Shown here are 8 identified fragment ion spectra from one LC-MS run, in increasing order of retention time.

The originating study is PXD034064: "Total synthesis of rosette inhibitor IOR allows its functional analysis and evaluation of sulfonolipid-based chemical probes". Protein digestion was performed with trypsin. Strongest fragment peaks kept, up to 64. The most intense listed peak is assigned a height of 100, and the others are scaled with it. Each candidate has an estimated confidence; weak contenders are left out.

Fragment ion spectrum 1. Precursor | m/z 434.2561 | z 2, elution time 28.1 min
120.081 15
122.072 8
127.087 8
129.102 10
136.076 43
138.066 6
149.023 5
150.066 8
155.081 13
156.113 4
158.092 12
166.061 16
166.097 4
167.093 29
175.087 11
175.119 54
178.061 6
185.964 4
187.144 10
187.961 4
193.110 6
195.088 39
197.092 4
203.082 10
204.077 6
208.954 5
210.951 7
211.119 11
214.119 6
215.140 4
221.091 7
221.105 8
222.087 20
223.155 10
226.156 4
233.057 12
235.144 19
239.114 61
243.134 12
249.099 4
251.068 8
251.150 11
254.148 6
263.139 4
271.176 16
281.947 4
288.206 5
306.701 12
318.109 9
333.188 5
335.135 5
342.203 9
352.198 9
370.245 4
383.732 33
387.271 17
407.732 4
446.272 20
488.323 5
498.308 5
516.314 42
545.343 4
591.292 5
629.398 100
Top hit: THLEVLR, probability 0.99
Ion assignments:
120.081 15 none
122.072 8 none
127.087 8 none
129.102 10 none
136.076 43 none
138.066 6 none
149.023 5 none
150.066 8 none
155.081 13 none
156.113 4 none
158.092 12 y1-NH3
166.061 16 none
166.097 4 none
167.093 29 none
175.087 11 none
175.119 54 y1
178.061 6 none
185.964 4 none
187.144 10 none
187.961 4 none
193.110 6 none
195.088 39 none
197.092 4 none
203.082 10 none
204.077 6 none
208.954 5 none
210.951 7 none
211.119 11 a2
214.119 6 none
215.140 4 internal-LE-CO
221.091 7 none
221.105 8 b2-H2O
222.087 20 none
223.155 10 internal-HL-CO
226.156 4 none
233.057 12 none
235.144 19 none
239.114 61 b2
243.134 12 internal-LE
249.099 4 none
251.068 8 none
251.150 11 internal-HL
254.148 6 none
263.139 4 none
271.176 16 y2-NH3
281.947 4 none
288.206 5 y2
306.701 12 none
318.109 9 none
333.188 5 none
335.135 5 none
342.203 9 internal-LEV
352.198 9 b3
370.245 4 y3-NH3
383.732 33 y6²⁺
387.271 17 y3
407.732 4 none
446.272 20 none
488.323 5 none
498.308 5 y4-H2O
516.314 42 y4
545.343 4 none
591.292 5 none
629.398 100 y5

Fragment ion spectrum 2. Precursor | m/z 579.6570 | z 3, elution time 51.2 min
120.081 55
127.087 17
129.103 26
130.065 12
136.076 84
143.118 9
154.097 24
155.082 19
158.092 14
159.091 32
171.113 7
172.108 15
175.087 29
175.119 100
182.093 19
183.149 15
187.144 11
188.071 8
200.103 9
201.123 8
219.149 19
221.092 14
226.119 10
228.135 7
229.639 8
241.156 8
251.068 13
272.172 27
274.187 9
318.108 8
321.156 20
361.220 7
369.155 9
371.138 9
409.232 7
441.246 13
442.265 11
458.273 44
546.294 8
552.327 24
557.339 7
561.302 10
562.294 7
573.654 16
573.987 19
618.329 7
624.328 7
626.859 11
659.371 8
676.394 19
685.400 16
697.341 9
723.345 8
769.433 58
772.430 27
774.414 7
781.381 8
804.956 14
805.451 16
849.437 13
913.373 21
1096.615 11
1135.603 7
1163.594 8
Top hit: QAWVRPQVSGAVPSVR, probability 0.99
Ion assignments:
120.081 55 none
127.087 17 none
129.103 26 none
130.065 12 none
136.076 84 none
143.118 9 internal-AV-CO
154.097 24 none
155.082 19 none
158.092 14 y1-NH3
159.091 32 W immonium
171.113 7 internal-AV
172.108 15 a2
175.087 29 none
175.119 100 y1
182.093 19 b2-H2O
183.149 15 none
187.144 11 none
188.071 8 none
200.103 9 b2
201.123 8 none
219.149 19 none
221.092 14 none
226.119 10 internal-PQ
228.135 7 internal-QV
229.639 8 y4²⁺
241.156 8 none
251.068 13 none
272.172 27 none
274.187 9 y2
318.108 8 none
321.156 20 none
361.220 7 y3
369.155 9 b3-NH3
371.138 9 none
409.232 7 none
441.246 13 y4-NH3
442.265 11 none
458.273 44 y4
546.294 8 b10-H2O²⁺
552.327 24 none
557.339 7 y5
561.302 10 none
562.294 7 none
573.654 16 precursor-H2O³⁺
573.987 19 precursor-H2O³⁺ 13C
618.329 7 none
624.328 7 b5-NH3
626.859 11 y12²⁺
659.371 8 none
676.394 19 y13²⁺
685.400 16 y7
697.341 9 none
723.345 8 none
769.433 58 y14²⁺
772.430 27 y8
774.414 7 none
781.381 8 none
804.956 14 y15²⁺
805.451 16 y15²⁺ 13C
849.437 13 b7-NH3
913.373 21 none
1096.615 11 y11
1135.603 7 none
1163.594 8 b11-NH3

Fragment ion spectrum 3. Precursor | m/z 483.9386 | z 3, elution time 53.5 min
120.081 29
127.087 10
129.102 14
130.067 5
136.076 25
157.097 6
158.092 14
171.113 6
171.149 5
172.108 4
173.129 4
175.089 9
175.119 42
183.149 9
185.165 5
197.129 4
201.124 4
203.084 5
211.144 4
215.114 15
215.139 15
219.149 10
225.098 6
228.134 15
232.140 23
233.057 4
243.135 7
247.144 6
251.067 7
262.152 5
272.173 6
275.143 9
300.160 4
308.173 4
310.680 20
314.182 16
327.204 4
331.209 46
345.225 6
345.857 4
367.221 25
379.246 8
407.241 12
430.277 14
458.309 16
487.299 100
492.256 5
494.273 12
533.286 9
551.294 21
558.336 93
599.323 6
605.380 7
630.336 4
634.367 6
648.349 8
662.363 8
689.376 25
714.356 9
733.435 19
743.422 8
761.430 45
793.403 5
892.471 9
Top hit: VGLHSGPLMAGVVGR, probability 0.99
Ion assignments:
120.081 29 none
127.087 10 none
129.102 14 a2
130.067 5 none
136.076 25 none
157.097 6 b2
158.092 14 y1-NH3
171.113 6 internal-GL
171.149 5 none
172.108 4 none
173.129 4 none
175.089 9 internal-MA-CO
175.119 42 y1
183.149 9 internal-PL-CO
185.165 5 none
197.129 4 none
201.124 4 none
203.084 5 internal-MA
211.144 4 internal-PL
215.114 15 y2-NH3
215.139 15 none
219.149 10 none
225.098 6 internal-HS
228.134 15 internal-AGV
232.140 23 y2
233.057 4 none
243.135 7 none
247.144 6 none
251.067 7 none
262.152 5 none
272.173 6 none
275.143 9 none
300.160 4 none
308.173 4 internal-GLH
310.680 20 none
314.182 16 y3-NH3
327.204 4 internal-AGVV
331.209 46 y3
345.225 6 none
345.857 4 none
367.221 25 none
379.246 8 a4
407.241 12 b4
430.277 14 y4
458.309 16 none
487.299 100 y5
492.256 5 none
494.273 12 b5
533.286 9 b6-H2O
551.294 21 b6
558.336 93 y6
599.323 6 none
605.380 7 none
630.336 4 b7-H2O
634.367 6 none
648.349 8 b7
662.363 8 none
689.376 25 y7
714.356 9 none
733.435 19 a8
743.422 8 b8-H2O
761.430 45 b8
793.403 5 none
892.471 9 b9

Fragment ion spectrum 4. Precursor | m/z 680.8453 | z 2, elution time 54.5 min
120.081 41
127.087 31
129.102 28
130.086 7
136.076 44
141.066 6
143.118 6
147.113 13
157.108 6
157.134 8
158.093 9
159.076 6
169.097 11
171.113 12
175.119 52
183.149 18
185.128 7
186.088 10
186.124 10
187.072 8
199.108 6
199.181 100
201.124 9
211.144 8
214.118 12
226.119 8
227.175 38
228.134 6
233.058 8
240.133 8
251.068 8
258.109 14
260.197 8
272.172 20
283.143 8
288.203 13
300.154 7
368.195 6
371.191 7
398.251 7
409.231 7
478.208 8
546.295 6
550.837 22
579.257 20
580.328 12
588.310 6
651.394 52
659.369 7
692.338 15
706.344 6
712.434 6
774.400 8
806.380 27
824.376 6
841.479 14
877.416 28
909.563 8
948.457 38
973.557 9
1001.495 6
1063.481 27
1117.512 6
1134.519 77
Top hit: IIADAANLTACER, probability 0.90
Ion assignments:
120.081 41 none
127.087 31 none
129.102 28 none
130.086 7 none
136.076 44 none
141.066 6 none
143.118 6 none
147.113 13 none
157.108 6 y1-H2O
157.134 8 internal-IA-CO
158.093 9 y1-NH3
159.076 6 internal-AD-CO
169.097 11 none
171.113 12 none
175.119 52 y1
183.149 18 none
185.128 7 internal-IA
186.088 10 internal-AN
186.124 10 none
187.072 8 internal-AD
199.108 6 none
199.181 100 a2
201.124 9 none
211.144 8 none
214.118 12 none
226.119 8 none
227.175 38 b2
228.134 6 internal-NL
233.058 8 internal-CE
240.133 8 none
251.068 8 none
258.109 14 internal-ADA
260.197 8 none
272.172 20 none
283.143 8 none
288.203 13 none
300.154 7 internal-IAD
368.195 6 none
371.191 7 internal-IADA
398.251 7 none
409.231 7 none
478.208 8 y4
546.295 6 none
550.837 22 none
579.257 20 y5
580.328 12 none
588.310 6 none
651.394 52 none
659.369 7 none
692.338 15 y6
706.344 6 none
712.434 6 none
774.400 8 none
806.380 27 y7
824.376 6 none
841.479 14 none
877.416 28 y8
909.563 8 none
948.457 38 y9
973.557 9 none
1001.495 6 none
1063.481 27 y10
1117.512 6 none
1134.519 77 y11

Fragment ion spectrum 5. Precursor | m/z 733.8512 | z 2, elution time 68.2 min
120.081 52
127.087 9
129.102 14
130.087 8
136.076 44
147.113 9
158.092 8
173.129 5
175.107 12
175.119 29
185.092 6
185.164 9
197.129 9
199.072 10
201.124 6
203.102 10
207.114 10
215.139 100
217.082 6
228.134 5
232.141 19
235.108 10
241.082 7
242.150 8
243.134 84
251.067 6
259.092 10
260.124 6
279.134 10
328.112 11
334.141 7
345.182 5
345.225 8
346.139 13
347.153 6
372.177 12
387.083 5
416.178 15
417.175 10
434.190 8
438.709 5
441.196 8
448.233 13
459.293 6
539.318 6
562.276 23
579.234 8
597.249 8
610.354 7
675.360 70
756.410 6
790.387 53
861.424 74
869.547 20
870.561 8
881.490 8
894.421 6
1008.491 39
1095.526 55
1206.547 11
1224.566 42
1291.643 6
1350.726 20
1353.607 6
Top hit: LEESFADLNCIGR, probability 0.90
Ion assignments:
120.081 52 F immonium
127.087 9 none
129.102 14 none
130.087 8 none
136.076 44 none
147.113 9 none
158.092 8 y1-NH3
173.129 5 none
175.107 12 none
175.119 29 y1
185.092 6 none
185.164 9 none
197.129 9 none
199.072 10 internal-ES-H2O
201.124 6 none
203.102 10 none
207.114 10 internal-SF-CO
215.139 100 a2
217.082 6 internal-ES
228.134 5 internal-LN
232.141 19 y2
235.108 10 internal-SF
241.082 7 internal-EE-H2O
242.150 8 none
243.134 84 b2
251.067 6 none
259.092 10 internal-EE
260.124 6 none
279.134 10 none
328.112 11 none
334.141 7 internal-FAD
345.182 5 none
345.225 8 y3
346.139 13 none
347.153 6 none
372.177 12 b3
387.083 5 none
416.178 15 none
417.175 10 none
434.190 8 none
438.709 5 none
441.196 8 b4-H2O
448.233 13 y4
459.293 6 none
539.318 6 none
562.276 23 y5
579.234 8 none
597.249 8 none
610.354 7 none
675.360 70 y6
756.410 6 none
790.387 53 y7
861.424 74 y8
869.547 20 none
870.561 8 none
881.490 8 none
894.421 6 none
1008.491 39 y9
1095.526 55 y10
1206.547 11 y11-H2O
1224.566 42 y11
1291.643 6 none
1350.726 20 none
1353.607 6 y12

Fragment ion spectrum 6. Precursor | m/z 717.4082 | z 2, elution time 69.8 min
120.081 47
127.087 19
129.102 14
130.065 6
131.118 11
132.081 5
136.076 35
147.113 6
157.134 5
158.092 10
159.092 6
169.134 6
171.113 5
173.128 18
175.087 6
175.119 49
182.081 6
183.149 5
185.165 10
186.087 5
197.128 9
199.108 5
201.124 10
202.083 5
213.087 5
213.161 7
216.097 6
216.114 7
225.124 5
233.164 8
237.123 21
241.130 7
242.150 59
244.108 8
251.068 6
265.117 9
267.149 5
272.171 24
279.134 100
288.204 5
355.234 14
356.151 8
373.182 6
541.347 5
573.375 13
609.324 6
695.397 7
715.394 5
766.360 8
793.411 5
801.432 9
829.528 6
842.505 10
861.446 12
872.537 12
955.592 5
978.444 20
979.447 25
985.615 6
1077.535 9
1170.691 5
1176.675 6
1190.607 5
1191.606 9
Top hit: TRDFLIDTLALR, probability 0.90
Ion assignments:
120.081 47 F immonium
127.087 19 none
129.102 14 none
130.065 6 none
131.118 11 none
132.081 5 none
136.076 35 none
147.113 6 none
157.134 5 none
158.092 10 y1-NH3
159.092 6 none
169.134 6 none
171.113 5 none
173.128 18 none
175.087 6 none
175.119 49 y1
182.081 6 none
183.149 5 none
185.165 10 none
186.087 5 none
197.128 9 none
199.108 5 none
201.124 10 none
202.083 5 none
213.087 5 none
213.161 7 none
216.097 6 none
216.114 7 none
225.124 5 none
233.164 8 none
237.123 21 none
241.130 7 b2-NH3
242.150 59 none
244.108 8 none
251.068 6 none
265.117 9 none
267.149 5 none
272.171 24 none
279.134 100 none
288.204 5 y2
355.234 14 none
356.151 8 b3-NH3
373.182 6 b3
541.347 5 none
573.375 13 y5
609.324 6 none
695.397 7 none
715.394 5 none
766.360 8 none
793.411 5 none
801.432 9 none
829.528 6 none
842.505 10 none
861.446 12 b7
872.537 12 none
955.592 5 none
978.444 20 none
979.447 25 none
985.615 6 none
1077.535 9 none
1170.691 5 none
1176.675 6 y10
1190.607 5 none
1191.606 9 none

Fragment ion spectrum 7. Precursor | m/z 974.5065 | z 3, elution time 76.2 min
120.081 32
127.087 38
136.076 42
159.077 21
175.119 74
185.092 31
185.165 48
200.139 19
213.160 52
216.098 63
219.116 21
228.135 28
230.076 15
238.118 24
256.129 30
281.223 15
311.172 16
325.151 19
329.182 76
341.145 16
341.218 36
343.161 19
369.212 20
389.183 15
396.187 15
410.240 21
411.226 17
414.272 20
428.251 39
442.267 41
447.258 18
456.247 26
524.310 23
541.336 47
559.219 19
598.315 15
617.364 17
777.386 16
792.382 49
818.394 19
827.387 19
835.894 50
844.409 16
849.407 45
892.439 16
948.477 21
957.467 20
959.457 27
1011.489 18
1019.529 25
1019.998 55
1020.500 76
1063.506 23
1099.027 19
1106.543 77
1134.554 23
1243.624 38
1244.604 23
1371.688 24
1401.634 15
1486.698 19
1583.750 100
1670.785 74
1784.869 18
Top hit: VLTNLIAASPSAISPDQHSAVCESLLER, probability 0.90
Ion assignments:
120.081 32 none
127.087 38 none
136.076 42 none
159.077 21 internal-AS
175.119 74 y1
185.092 31 internal-SP
185.165 48 a2
200.139 19 internal-NL-CO
213.160 52 b2
216.098 63 internal-TN
219.116 21 none
228.135 28 internal-NL
230.076 15 none
238.118 24 internal-ASP-H2O
256.129 30 internal-ASP
281.223 15 none
311.172 16 internal-LTN-H2O
325.151 19 none
329.182 76 internal-LTN
341.145 16 internal-PDQ
341.218 36 internal-NLI
343.161 19 internal-ASPS
369.212 20 internal-PSAI
389.183 15 none
396.187 15 none
410.240 21 b4-H2O
411.226 17 b4-NH3
414.272 20 none
428.251 39 b4
442.267 41 internal-LTNL
447.258 18 none
456.247 26 internal-PSAIS
524.310 23 b5-NH3
541.336 47 b5
559.219 19 none
598.315 15 none
617.364 17 y5
777.386 16 none
792.382 49 y14²⁺
818.394 19 none
827.387 19 y15-NH3²⁺
835.894 50 y15²⁺
844.409 16 none
849.407 45 y7
892.439 16 y16²⁺
948.477 21 y8
957.467 20 none
959.457 27 none
1011.489 18 y19-NH3²⁺
1019.529 25 y9
1019.998 55 y19²⁺
1020.500 76 y19²⁺ 13C
1063.506 23 y20²⁺
1099.027 19 y21²⁺
1106.543 77 y10
1134.554 23 y22²⁺
1243.624 38 y11
1244.604 23 b25-NH3²⁺
1371.688 24 y12
1401.634 15 none
1486.698 19 y13
1583.750 100 y14
1670.785 74 y15
1784.869 18 none

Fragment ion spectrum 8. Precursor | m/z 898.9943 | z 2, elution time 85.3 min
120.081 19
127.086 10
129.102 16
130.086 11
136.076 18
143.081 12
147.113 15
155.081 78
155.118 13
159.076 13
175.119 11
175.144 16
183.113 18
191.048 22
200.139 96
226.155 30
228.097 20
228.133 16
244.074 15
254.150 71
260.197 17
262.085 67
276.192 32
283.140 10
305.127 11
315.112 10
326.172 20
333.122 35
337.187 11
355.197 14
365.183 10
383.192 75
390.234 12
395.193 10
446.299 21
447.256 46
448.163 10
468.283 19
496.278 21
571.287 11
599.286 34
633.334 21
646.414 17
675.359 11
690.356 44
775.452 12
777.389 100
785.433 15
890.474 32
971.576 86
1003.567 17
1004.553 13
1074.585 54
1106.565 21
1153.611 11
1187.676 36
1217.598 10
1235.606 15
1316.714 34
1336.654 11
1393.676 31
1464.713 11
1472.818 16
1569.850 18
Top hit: NLPGVELCPVESLSVLK, probability 0.90
Ion assignments:
120.081 19 none
127.086 10 none
129.102 16 y1-H2O
130.086 11 y1-NH3
136.076 18 none
143.081 12 none
147.113 15 y1
155.081 78 none
155.118 13 none
159.076 13 none
175.119 11 none
175.144 16 none
183.113 18 none
191.048 22 none
200.139 96 a2
226.155 30 none
228.097 20 none
228.133 16 b2
244.074 15 none
254.150 71 internal-PGV
260.197 17 y2
262.085 67 none
276.192 32 none
283.140 10 none
305.127 11 none
315.112 10 none
326.172 20 internal-PVE
333.122 35 none
337.187 11 none
355.197 14 none
365.183 10 b4-NH3
383.192 75 internal-PGVE
390.234 12 none
395.193 10 none
446.299 21 y4
447.256 46 none
448.163 10 none
468.283 19 none
496.278 21 internal-PGVEL
571.287 11 none
599.286 34 internal-PGVELC
633.334 21 none
646.414 17 y6
675.359 11 none
690.356 44 none
775.452 12 y7
777.389 100 none
785.433 15 y15²⁺
890.474 32 precursor-NH3²⁺
971.576 86 y9
1003.567 17 none
1004.553 13 none
1074.585 54 y10
1106.565 21 none
1153.611 11 none
1187.676 36 y11
1217.598 10 none
1235.606 15 none
1316.714 34 y12
1336.654 11 none
1393.676 31 none
1464.713 11 none
1472.818 16 y14
1569.850 18 y15